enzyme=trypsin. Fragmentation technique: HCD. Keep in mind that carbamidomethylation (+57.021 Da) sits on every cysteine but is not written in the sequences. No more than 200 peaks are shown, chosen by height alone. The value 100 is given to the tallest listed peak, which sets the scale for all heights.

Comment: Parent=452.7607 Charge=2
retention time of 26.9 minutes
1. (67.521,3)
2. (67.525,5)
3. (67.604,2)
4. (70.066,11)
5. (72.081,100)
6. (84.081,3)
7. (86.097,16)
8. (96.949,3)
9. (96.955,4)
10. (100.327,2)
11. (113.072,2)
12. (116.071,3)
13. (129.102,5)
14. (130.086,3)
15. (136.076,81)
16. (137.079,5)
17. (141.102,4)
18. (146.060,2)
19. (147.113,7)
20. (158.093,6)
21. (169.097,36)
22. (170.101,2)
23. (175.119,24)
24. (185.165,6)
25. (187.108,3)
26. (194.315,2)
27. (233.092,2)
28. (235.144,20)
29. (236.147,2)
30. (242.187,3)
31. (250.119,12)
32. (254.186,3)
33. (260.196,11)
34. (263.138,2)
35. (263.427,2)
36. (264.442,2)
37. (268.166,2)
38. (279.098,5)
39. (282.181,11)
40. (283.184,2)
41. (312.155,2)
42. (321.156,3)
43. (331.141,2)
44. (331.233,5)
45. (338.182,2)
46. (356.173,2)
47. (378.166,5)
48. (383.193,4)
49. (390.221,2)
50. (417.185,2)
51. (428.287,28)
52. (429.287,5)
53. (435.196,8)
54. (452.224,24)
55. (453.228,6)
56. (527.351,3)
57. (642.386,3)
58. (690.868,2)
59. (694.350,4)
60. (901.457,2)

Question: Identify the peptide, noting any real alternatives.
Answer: VYDVPAIK (0.99)

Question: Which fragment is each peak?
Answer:
147.113 y1
260.196 y2
331.233 y3
428.287 y4
527.351 y5
642.386 y6
263.138 b2
378.166 b3
129.102 y1-18
130.086 y1-17
242.187 y2-18
235.144 a2
141.102 PA-28 internal
169.097 PA internal
268.166 VPA internal
279.098 YD internal
282.181 PAI internal
312.155 DVP internal
383.193 DVPA internal
70.066 imm P
72.081 imm V
84.081 imm K-17
86.097 imm L/I
136.076 imm Y
137.079 imm Y M+1
170.101 PA internal M+1
236.147 a2 M+1
283.184 PAI internal M+1
429.287 y4 M+1

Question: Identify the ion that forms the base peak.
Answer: The peak at m/z 72.081 is assigned to imm V, which represents the immonium ion of valine.

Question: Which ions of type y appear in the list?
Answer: y1, y2, y3, y4, y5 and y6.